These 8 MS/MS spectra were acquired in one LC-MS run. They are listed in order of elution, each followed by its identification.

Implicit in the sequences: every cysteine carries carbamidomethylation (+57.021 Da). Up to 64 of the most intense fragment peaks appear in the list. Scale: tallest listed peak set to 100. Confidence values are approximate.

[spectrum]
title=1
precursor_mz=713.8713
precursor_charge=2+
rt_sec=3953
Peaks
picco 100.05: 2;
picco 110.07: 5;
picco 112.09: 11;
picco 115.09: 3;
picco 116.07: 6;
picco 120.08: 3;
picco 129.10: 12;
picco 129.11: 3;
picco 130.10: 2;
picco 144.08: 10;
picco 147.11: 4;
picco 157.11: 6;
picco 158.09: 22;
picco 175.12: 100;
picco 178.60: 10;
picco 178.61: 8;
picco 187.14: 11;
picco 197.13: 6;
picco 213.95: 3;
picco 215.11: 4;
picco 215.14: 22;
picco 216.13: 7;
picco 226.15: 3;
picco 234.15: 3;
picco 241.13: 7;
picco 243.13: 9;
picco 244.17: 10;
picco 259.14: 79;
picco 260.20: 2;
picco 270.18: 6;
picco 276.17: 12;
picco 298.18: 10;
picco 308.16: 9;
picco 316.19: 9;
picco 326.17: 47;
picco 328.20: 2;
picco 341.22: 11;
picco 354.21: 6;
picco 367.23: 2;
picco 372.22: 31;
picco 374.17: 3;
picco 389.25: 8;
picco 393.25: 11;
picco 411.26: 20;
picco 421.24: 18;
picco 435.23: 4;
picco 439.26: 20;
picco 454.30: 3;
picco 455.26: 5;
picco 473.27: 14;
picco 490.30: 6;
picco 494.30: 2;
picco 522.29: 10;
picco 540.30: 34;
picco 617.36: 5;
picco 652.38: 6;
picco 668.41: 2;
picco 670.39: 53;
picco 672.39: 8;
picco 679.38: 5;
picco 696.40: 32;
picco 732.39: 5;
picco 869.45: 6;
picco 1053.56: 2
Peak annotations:
mz,ion
110.07,imm(H)
112.09,imm(R-NH3)
129.11,imm(R)
157.11,y1-H2O
158.09,y1-NH3
175.12,y1
215.14,a2
243.13,b2
374.17,b3
435.23,y7++
617.36,y5
732.39,y6
869.45,y7
1053.56,y9
Best candidate: IEMALHDTEIVR
How sure: near certain, 99%
Modifications: none; Elemental formula: C61H103N17O20S; Precursor error: -0.4 ppm; Explained intensity: 25%; Cleavages seen: 6 of 11; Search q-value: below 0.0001; Protein: Formate acetyltransferase (pflB, Q99WZ7); Taxon: Staphylococcus aureus

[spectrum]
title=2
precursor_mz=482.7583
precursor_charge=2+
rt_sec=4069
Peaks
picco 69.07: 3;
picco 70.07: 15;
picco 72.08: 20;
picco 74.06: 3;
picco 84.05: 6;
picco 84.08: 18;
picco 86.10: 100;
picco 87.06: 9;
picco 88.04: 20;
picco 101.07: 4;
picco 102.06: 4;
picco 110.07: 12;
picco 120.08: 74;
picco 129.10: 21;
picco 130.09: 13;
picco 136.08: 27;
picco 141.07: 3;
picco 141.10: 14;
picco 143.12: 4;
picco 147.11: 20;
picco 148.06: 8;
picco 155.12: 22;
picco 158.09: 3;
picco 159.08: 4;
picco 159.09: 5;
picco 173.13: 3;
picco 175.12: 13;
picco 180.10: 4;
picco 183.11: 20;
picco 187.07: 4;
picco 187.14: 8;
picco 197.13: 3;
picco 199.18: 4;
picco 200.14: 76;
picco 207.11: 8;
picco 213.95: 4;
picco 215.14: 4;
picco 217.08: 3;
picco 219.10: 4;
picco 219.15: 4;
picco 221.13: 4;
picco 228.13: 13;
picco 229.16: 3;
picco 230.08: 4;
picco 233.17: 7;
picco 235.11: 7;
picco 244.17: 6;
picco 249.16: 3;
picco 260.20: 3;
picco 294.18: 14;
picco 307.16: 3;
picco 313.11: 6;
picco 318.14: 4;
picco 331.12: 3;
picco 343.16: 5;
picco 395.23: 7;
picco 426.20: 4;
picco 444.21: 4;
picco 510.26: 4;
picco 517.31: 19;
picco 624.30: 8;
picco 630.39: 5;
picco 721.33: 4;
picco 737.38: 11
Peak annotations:
mz,ion
74.06,imm(T)
84.08,imm(K-NH3)
86.10,imm(L/I)
87.06,a1
88.04,imm(D)
120.08,imm(F)
129.10,y1-H2O
130.09,y1-NH3
147.11,y1
200.14,a2
217.08,int(DT)
228.13,b2
230.08,int(ND)
294.18,y2
313.11,int(NDT-H2O)
331.12,int(NDT)
343.16,int(LND)
395.23,y3
444.21,int(LNDT)
510.26,y4
624.30,y5
737.38,y6
Best candidate: NILNDTFK
How sure: near certain, 99%
Modifications: none; Elemental formula: C43H69N11O14; Precursor error: -0.5 ppm; Explained intensity: 59%; Cleavages seen: 6 of 7; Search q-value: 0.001

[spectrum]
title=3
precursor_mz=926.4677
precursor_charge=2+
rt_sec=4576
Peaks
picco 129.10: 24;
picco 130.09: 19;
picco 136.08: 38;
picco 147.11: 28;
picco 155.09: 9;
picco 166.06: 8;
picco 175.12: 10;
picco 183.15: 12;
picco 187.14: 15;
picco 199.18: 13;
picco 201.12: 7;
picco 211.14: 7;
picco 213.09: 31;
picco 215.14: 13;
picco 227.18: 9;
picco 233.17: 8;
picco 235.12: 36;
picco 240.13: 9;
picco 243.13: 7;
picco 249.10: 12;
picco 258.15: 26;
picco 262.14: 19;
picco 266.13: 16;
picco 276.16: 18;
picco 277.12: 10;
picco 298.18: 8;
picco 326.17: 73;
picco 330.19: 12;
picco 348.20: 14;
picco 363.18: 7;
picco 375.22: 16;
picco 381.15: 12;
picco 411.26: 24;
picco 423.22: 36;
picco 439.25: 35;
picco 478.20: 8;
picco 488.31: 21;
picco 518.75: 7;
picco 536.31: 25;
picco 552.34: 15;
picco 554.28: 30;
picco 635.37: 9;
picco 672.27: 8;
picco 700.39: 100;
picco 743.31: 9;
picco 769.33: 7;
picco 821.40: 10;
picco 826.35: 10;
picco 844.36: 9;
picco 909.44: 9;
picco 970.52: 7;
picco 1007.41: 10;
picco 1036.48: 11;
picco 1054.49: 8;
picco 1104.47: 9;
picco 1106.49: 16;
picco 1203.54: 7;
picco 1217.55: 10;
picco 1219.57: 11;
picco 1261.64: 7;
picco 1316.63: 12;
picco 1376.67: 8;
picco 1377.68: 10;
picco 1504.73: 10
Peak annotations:
mz,ion
129.10,y1-H2O
130.09,y1-NH3
136.08,imm(Y)
147.11,y1
183.15,a2
211.14,b2
258.15,y2-H2O
276.16,y2
330.19,b3-H2O
348.20,b3
363.18,int(PHQ)
381.15,int(HQD)
423.22,y3
518.75,b9-H2O++
536.31,y4
635.37,y5
769.33,int(PHQDYQ)
821.40,y13++
970.52,y8
1036.48,b9-H2O
1054.49,b9
1217.55,b10
1261.64,y10
1316.63,b11
1376.67,y11
1377.68,y11 M+1
1504.73,y12
Best candidate: IPHQDYQATYVLFEK
How sure: near certain, 99%
Modifications: none; Elemental formula: C87H126N20O25; Precursor error: +0.3 ppm; Explained intensity: 37%; Cleavages seen: 11 of 14; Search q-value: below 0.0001

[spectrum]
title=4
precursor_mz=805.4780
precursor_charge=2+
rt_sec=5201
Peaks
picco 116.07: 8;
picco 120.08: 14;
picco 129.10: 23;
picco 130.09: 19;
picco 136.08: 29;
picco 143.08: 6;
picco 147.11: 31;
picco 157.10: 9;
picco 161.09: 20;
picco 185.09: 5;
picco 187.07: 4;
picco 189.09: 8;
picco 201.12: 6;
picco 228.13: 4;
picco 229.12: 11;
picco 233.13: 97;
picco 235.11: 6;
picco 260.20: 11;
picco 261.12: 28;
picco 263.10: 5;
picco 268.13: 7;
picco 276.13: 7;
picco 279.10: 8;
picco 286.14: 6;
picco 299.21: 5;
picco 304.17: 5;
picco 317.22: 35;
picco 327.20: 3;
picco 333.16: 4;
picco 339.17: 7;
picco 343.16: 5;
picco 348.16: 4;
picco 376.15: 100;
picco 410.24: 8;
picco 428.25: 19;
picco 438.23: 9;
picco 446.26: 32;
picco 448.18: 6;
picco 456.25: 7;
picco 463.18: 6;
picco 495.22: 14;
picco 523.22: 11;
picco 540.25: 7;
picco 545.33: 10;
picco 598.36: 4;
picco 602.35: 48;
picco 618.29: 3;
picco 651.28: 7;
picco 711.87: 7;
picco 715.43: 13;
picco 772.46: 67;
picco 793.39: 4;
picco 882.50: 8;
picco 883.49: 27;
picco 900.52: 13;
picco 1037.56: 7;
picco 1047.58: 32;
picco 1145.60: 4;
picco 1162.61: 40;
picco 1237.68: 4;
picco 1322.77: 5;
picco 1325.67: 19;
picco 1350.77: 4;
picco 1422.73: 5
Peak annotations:
mz,ion
129.10,y1-H2O
130.09,y1-NH3
147.11,y1
201.12,a2
229.12,b2
260.20,y2
1037.56,b9
1237.68,b11
1322.77,a12
1350.77,b12
Best candidate: VEVVIRPEDISLIK
How sure: very likely, 90%
Modifications: none; Elemental formula: C73H128N18O22; Precursor error: -2.2 ppm; Explained intensity: 12%; Cleavages seen: 5 of 13; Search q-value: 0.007; Protein: Spermidine/putrescine import ATP-binding protein PotA (potA, Q99V03); Taxon: Staphylococcus aureus

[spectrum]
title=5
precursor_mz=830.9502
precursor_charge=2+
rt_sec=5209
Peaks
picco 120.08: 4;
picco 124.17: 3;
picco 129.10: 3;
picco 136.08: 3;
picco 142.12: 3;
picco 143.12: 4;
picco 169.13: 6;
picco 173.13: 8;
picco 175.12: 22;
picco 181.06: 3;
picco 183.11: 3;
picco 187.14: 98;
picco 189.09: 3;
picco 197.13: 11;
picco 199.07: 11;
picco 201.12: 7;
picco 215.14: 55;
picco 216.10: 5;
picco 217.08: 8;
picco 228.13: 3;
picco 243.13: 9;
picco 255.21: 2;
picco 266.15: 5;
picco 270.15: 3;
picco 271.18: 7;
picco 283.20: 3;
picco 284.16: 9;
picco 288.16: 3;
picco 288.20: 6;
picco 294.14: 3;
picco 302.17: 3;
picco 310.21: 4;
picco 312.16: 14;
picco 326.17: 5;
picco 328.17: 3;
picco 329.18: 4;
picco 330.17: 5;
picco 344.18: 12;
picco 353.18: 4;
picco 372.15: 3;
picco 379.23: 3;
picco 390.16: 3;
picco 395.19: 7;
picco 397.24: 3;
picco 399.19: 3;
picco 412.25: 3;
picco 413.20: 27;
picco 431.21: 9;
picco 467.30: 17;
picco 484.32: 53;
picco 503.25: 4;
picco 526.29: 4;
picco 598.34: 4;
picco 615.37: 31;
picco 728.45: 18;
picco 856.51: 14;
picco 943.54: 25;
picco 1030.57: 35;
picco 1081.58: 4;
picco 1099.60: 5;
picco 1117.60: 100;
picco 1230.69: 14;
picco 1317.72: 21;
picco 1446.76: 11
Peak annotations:
mz,ion
173.13,int(SI-CO)
175.12,y1
183.11,int(SI-H2O)
187.14,a2
189.09,int(ES-CO)
197.13,b2-H2O
199.07,int(ES-H2O)
201.12,int(SI)
215.14,b2
216.10,int(SQ)
217.08,int(ES)
243.13,int(LE)
270.15,int(SIS-H2O)
271.18,y2-NH3
288.16,int(SIS)
288.20,y2
310.21,int(PVI)
312.16,int(LES-H2O)
326.17,b3-H2O
328.17,int(MPV)
329.18,int(SQI)
330.17,int(LES)
344.18,b3
390.16,int(SSSQ)
413.20,b4-H2O
431.21,b4
467.30,y4-NH3
484.32,y4
526.29,b5-H2O
598.34,y5-NH3
615.37,y5
728.45,y6
856.51,y7
943.54,y8
1030.57,y9
1099.60,y10-H2O
1117.60,y10
1230.69,y11
1317.72,y12
1446.76,y13
Best candidate: TLESISSSQIMPVIR
How sure: near certain, 99%
Modifications: none; Elemental formula: C71H125N19O24S; Precursor error: -0.4 ppm; Explained intensity: 88%; Cleavages seen: 12 of 14; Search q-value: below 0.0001; Protein: UPF0354 protein SAV1743 (SAV1743, Q99TC1); Taxon: Staphylococcus aureus

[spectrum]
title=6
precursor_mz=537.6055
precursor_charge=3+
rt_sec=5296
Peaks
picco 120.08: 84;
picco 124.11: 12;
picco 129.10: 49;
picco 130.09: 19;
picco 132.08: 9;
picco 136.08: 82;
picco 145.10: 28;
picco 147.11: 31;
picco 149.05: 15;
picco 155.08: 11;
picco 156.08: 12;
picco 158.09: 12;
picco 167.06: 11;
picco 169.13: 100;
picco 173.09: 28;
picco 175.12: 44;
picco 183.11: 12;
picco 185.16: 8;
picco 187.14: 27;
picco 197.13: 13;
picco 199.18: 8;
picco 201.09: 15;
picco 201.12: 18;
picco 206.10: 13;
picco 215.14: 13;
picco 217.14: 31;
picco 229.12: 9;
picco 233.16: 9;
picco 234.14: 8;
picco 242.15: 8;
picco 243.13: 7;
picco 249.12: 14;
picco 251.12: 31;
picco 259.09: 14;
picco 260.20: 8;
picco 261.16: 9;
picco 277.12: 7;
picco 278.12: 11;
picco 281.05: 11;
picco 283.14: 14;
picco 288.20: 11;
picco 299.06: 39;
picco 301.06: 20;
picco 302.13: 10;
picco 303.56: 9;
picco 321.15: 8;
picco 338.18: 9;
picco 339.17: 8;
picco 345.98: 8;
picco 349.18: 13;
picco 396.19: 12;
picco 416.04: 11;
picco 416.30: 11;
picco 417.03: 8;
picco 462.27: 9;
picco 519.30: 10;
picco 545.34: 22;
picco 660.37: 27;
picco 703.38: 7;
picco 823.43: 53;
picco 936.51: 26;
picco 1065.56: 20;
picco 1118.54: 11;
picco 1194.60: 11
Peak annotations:
mz,ion
136.08,imm(Y)
158.09,y1-NH3
175.12,y1
217.14,a2
302.13,int(TAE)
416.30,y3
545.34,y4
660.37,y5
823.43,y6
936.51,y7
1065.56,y8
1194.60,y9
Best candidate: LMTAEEIYDELKR
How sure: very likely, 95%
Modifications: none; Elemental formula: C70H115N17O24S; Precursor error: -4.6 ppm; Explained intensity: 28%; Cleavages seen: 8 of 12; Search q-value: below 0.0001

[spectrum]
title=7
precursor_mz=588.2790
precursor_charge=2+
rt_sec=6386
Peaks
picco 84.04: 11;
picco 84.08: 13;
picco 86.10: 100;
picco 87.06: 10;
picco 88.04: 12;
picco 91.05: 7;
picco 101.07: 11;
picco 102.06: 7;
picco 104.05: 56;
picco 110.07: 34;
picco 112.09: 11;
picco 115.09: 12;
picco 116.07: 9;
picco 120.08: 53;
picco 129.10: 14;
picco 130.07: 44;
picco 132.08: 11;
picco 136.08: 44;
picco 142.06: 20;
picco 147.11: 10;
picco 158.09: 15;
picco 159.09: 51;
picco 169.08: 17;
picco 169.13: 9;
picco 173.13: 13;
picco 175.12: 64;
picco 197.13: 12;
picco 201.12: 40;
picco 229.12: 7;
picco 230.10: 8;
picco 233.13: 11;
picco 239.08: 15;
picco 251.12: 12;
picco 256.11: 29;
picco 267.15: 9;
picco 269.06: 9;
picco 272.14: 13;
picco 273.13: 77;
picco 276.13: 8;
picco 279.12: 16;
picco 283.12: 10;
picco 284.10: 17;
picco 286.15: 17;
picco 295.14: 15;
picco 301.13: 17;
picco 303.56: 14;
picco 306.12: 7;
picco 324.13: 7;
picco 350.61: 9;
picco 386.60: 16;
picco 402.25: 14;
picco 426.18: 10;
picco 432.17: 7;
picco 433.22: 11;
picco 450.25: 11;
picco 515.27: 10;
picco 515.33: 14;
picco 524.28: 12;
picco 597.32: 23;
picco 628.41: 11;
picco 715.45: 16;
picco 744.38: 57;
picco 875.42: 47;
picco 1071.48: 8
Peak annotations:
mz,ion
84.04,imm(Q-NH3)
87.06,a1
101.07,imm(Q)
104.05,imm(M)
112.09,imm(R-NH3)
120.08,imm(F)
158.09,y1-NH3
159.09,imm(W)
175.12,y1
251.12,int(MF-CO)
267.15,int(FF-CO)
273.13,a2
276.13,int(FQ)
279.12,int(MF)
283.12,b2-H2O
284.10,b2-NH3
286.15,y2-NH3
295.14,int(FF)
301.13,b2
426.18,int(MFF)
432.17,b3
433.22,y3-NH3
450.25,y3
597.32,y4
744.38,y5
875.42,y6
Best candidate: NWMFFFQR
How sure: near certain, 99%
Modifications: none; Elemental formula: C58H74N14O11S; Precursor error: +4.4 ppm; Explained intensity: 50%; Cleavages seen: 5 of 7; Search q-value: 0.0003

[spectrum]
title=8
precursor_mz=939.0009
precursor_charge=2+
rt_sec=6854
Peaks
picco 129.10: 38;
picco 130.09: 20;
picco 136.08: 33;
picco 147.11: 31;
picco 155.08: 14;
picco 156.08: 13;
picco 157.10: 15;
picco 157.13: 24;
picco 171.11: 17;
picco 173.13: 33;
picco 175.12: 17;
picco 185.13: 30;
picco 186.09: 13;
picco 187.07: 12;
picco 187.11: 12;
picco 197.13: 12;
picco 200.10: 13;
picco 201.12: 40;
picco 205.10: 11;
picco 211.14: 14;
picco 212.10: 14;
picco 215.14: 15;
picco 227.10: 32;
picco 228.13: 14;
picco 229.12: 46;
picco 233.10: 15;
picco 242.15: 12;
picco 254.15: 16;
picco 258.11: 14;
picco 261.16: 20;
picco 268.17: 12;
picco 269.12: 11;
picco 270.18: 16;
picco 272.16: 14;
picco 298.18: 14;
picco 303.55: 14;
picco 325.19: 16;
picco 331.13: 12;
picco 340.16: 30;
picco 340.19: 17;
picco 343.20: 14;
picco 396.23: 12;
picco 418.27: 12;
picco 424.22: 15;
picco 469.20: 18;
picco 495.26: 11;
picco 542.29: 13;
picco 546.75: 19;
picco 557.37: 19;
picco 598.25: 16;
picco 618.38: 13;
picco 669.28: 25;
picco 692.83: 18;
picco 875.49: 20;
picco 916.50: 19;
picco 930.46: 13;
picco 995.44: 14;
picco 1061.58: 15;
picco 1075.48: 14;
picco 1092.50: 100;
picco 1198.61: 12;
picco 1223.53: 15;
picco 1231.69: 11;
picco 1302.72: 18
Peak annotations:
mz,ion
129.10,y1-H2O
130.09,y1-NH3
147.11,y1
205.10,a2
233.10,b2
418.27,y4
618.38,y6
875.49,y9
1061.58,y11
1231.69,y13
1302.72,y14
Best candidate: TMATGIAGLSVAADSLSAIK
How sure: very likely, 90%
Modifications: none; Elemental formula: C80H141N21O28S; Precursor error: -5.5 ppm; Explained intensity: 17%; Cleavages seen: 8 of 19; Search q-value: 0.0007; Protein: Formate acetyltransferase (pflB, Q99WZ7); Taxon: Staphylococcus aureus

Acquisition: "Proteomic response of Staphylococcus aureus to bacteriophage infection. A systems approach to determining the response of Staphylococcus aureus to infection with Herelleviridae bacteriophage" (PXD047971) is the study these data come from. This sample is of Staphylococcus aureus origin. Cells were lysed with lysostaphin and deoxycholate, reduced with TCEP, alkylated with chloroacetamide, precipitated with chloroform-methanol, digested with trypsin and desalted on C18. Analysis was by nanoLC reversed-phase C18 on a Q Exactive HF-X with nano-ESI. Sample conditions: strain: SA191REV (sequence type 239); material: cells; medium: LB. Protease used: trypsin.